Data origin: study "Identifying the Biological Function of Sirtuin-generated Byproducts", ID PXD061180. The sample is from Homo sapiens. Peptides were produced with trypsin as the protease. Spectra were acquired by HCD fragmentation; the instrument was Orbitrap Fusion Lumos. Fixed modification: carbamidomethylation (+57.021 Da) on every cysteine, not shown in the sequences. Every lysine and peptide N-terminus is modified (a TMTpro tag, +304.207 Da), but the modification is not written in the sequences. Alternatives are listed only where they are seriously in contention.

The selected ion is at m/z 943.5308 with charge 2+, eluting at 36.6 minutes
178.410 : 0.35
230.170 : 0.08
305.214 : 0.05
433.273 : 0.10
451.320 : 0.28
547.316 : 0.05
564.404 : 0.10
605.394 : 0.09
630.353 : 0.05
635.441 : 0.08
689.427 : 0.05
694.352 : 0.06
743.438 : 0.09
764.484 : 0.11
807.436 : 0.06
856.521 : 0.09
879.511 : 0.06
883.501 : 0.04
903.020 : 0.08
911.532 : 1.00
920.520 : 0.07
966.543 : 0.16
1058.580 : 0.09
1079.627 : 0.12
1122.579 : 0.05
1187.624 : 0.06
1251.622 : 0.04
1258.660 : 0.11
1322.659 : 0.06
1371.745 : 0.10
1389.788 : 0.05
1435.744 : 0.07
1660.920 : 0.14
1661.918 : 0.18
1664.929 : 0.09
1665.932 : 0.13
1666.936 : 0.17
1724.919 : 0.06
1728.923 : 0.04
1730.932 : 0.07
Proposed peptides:
1. QNM[+15.9949]ILSDEAIK, very high
PTMs: oxidation on M3
Calculated mass: 1885.0476 Da
Error: -0.3 ppm
Intensity explained: 67%
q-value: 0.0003
From protein: Transport and Golgi organization protein 1 homolog (MIA3, Q5JRA6)
Residues: 1254-1264
Taxon: Homo sapiens
Residues whose order the peaks leave open: none
Annotation: 451.32 [y1], 564.40 [y2], 635.44 [y3], 764.48 [y4], 879.51 [y5], 966.54 [y6], 1079.63 [y7], 433.27 [b1], 547.32 [b2], 694.35 [b3], 807.44 [b4], 920.52 [b5], 1122.58 [b7], 1251.62 [b8], 1322.66 [b9], 1435.74 [b10], 1389.79 [y10-CH4SO], 630.35 [b3-CH4SO], 743.44 [b4-CH4SO], 856.52 [b5-CH4SO], 1058.58 [b7-CH4SO], 1187.62 [b8-CH4SO], 1258.66 [b9-CH4SO], 1371.75 [b10-CH4SO], 911.53 [precursor-CH4SO(2+)], 305.21 [whole tag]